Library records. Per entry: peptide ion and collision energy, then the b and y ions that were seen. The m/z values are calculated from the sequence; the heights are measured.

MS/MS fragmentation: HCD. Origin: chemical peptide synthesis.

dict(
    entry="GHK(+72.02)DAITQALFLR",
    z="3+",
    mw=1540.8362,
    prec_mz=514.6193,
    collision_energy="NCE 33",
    peaks={175.119: (46, "y1"), 195.088: (19, "b2"), 255.619: (4, "b4^2+"), 274.681: (4, "y4^2+"), 288.203: (25, "y2"), 291.138: (9, "b5^2+"), 347.680: (5, "b6^2+"), 395.204: (12, "b3"), 398.203: (13, "b7^2+"), 435.271: (56, "y3"), 462.233: (3, "b8^2+"), 510.231: (23, "b4"), 548.355: (63, "y4"), 581.268: (77, "b5"), 619.393: (100, "y5"), 694.352: (41, "b6"), 747.451: (46, "y6"), 795.400: (7, "b7"), 848.499: (30, "y7")}
)

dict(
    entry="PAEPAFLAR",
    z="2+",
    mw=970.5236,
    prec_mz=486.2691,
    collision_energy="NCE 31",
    peaks={169.097: (100, "b2"), 175.119: (63, "y1"), 246.156: (4, "y2"), 298.140: (29, "b3"), 337.703: (7, "y6^2+"), 359.240: (7, "y3"), 395.193: (1, "b4"), 506.309: (3, "y4"), 577.346: (4, "y5"), 674.398: (69, "y6"), 803.441: (15, "y7"), 874.478: (24, "y8")}
)

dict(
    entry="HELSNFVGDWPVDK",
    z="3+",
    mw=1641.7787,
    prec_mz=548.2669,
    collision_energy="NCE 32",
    peaks={134.058: (1, "b2^2+"), 147.113: (37, "y1"), 229.634: (1, "y4^2+"), 262.140: (36, "y2"), 267.109: (33, "b2"), 322.674: (2, "y5^2+"), 361.208: (11, "y3"), 364.672: (2, "b6^2+"), 380.187: (24, "y6^2+"), 380.193: (24, "b3"), 414.206: (2, "b7^2+"), 458.261: (85, "y4"), 467.225: (12, "b4"), 500.230: (2, "b9^2+"), 581.268: (83, "b5"), 644.340: (42, "y5"), 728.336: (100, "b6"), 759.367: (6, "y6"), 816.389: (80, "y7"), 827.405: (5, "b7"), 915.457: (9, "y8"), 999.453: (1, "b9"), 1062.526: (1, "y9")}
)

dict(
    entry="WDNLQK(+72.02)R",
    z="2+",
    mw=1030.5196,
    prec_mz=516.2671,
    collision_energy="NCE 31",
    peaks={175.119: (69, "y1"), 302.114: (38, "b2"), 375.235: (38, "y2"), 416.156: (17, "b3"), 503.294: (78, "y3"), 616.378: (24, "y4"), 657.299: (1, "b5"), 730.421: (93, "y5"), 845.448: (100, "y6"), 857.415: (1, "b6")}
)

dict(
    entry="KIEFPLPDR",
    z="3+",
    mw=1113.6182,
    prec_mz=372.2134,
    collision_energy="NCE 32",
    peaks={175.119: (35, "y1"), 186.118: (1, "b3^2+"), 194.103: (5, "y3^2+"), 242.186: (2, "b2"), 290.146: (4, "y2"), 299.171: (1, "y5^2+"), 308.179: (2, "b5^2+"), 371.229: (6, "b3"), 387.199: (100, "y3"), 470.761: (1, "b8^2+"), 500.283: (6, "y4"), 518.297: (48, "b4"), 597.336: (1, "y5"), 615.350: (12, "b5"), 728.434: (4, "b6")}
)

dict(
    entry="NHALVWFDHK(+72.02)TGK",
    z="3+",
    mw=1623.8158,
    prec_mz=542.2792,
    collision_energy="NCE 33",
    peaks={147.113: (100, "y1"), 204.134: (30, "y2"), 252.109: (95, "b2"), 305.182: (26, "y3"), 321.682: (46, "y5^2+"), 323.146: (65, "b3"), 436.230: (55, "b4"), 452.730: (16, "y7^2+"), 505.298: (33, "y4"), 535.299: (75, "b5"), 545.769: (41, "y8^2+"), 595.304: (33, "y9^2+"), 642.357: (45, "y5"), 757.384: (83, "y6"), 904.452: (74, "y7"), 1090.532: (41, "y8")}
)

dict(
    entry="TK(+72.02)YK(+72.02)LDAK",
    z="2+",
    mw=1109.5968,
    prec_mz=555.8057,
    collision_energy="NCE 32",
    peaks={147.113: (16, "y1"), 218.150: (43, "y2"), 302.171: (40, "b2"), 323.692: (1, "y5^2+"), 333.177: (11, "y3"), 333.179: (11, "b4^2+"), 405.224: (2, "y6^2+"), 446.261: (20, "y4"), 465.234: (12, "b3"), 505.282: (13, "y7^2+"), 646.377: (22, "y5"), 665.350: (3, "b4"), 778.435: (1, "b5"), 809.440: (100, "y6"), 893.461: (1, "b6"), 964.499: (2, "b7"), 1009.556: (6, "y7")}
)

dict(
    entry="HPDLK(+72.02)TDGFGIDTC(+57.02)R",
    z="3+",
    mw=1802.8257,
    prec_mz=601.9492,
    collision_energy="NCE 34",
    peaks={175.119: (58, "y1"), 235.119: (63, "b2"), 382.701: (14, "b6^2+"), 463.230: (19, "b4"), 468.725: (21, "b8^2+"), 663.346: (90, "b5"), 721.330: (57, "y6"), 764.394: (17, "b6"), 879.421: (16, "b7"), 925.420: (40, "y8"), 936.442: (100, "b8"), 1083.510: (11, "b9"), 1140.532: (54, "b10")}
)

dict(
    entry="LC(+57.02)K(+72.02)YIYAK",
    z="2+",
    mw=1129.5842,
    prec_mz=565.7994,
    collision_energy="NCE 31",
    peaks={147.113: (69, "y1"), 218.150: (63, "y2"), 381.213: (66, "y3"), 429.242: (8, "y6^2+"), 494.297: (40, "y4"), 657.361: (76, "y5"), 857.477: (100, "y6"), 984.486: (6, "b7")}
)

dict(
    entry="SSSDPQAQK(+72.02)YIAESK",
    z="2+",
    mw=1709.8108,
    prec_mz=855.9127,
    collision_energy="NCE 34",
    peaks={147.113: (23, "y1"), 175.071: (24, "b2"), 234.145: (45, "y2"), 363.187: (11, "y3"), 377.130: (13, "b4"), 434.225: (42, "y4"), 547.309: (20, "y5"), 667.851: (47, "y11^2+"), 673.279: (6, "b7"), 710.372: (37, "y6"), 725.365: (6, "y12^2+"), 812.397: (100, "y14^2+"), 910.488: (31, "y7"), 1038.547: (13, "y8"), 1109.584: (47, "y9"), 1164.517: (5, "b10"), 1237.642: (8, "y10"), 1334.695: (35, "y11")}
)

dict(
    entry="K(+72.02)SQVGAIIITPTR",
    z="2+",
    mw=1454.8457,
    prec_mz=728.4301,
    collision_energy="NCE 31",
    peaks={175.119: (100, "y1"), 288.155: (14, "b2"), 416.214: (17, "b3"), 471.293: (1, "y9^2+"), 474.267: (15, "y4"), 515.282: (26, "b4"), 587.351: (16, "y5"), 641.374: (2, "b12^2+"), 643.341: (41, "b6"), 700.435: (38, "y6"), 756.425: (5, "b7"), 813.519: (13, "y7"), 884.556: (7, "y8"), 941.578: (60, "y9"), 1040.646: (14, "y10"), 1168.705: (20, "y11")}
)

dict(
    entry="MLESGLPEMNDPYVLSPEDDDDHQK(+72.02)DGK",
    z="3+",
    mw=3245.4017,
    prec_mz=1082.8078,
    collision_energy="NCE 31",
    peaks={147.113: (69, "y1"), 204.134: (31, "y2"), 245.132: (56, "b2"), 319.161: (7, "y3"), 324.172: (5, "y5^2+"), 374.174: (86, "b3"), 461.206: (30, "b4"), 518.228: (54, "b5"), 519.277: (17, "y4"), 565.241: (17, "y9^2+"), 622.755: (11, "y10^2+"), 631.312: (73, "b6"), 647.336: (28, "y5"), 687.276: (20, "y11^2+"), 735.803: (26, "y12^2+"), 779.319: (16, "y13^2+"), 784.395: (57, "y6"), 835.861: (11, "y14^2+"), 857.407: (21, "b8"), 899.422: (15, "y7"), 966.927: (7, "y16^2+"), 988.448: (4, "b9"), 1015.453: (26, "y17^2+"), 1129.476: (6, "y9"), 1129.988: (4, "y19^2+"), 1217.518: (9, "b11"), 1244.503: (6, "y10"), 1300.544: (25, "b23^2+"), 1308.556: (100, "y22^2+"), 1364.573: (8, "b24^2+"), 1393.609: (14, "y24^2+"), 1470.598: (16, "y12"), 1557.630: (34, "y13"), 1576.702: (2, "b14"), 1670.714: (25, "y14"), 1769.782: (4, "y15"), 1776.818: (1, "b16")}
)

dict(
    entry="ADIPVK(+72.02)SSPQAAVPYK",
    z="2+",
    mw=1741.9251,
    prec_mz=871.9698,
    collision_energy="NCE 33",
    peaks={147.113: (21, "y1"), 187.071: (5, "b2"), 300.155: (7, "b3"), 310.176: (17, "y2"), 397.208: (13, "b4"), 407.229: (100, "y3"), 506.297: (12, "y4"), 577.334: (4, "y5"), 648.372: (4, "y6"), 722.396: (22, "y13^2+"), 873.483: (30, "y8"), 960.515: (17, "y9"), 1047.547: (34, "y10"), 1247.663: (27, "y11"), 1346.731: (7, "y12"), 1443.784: (13, "y13")}
)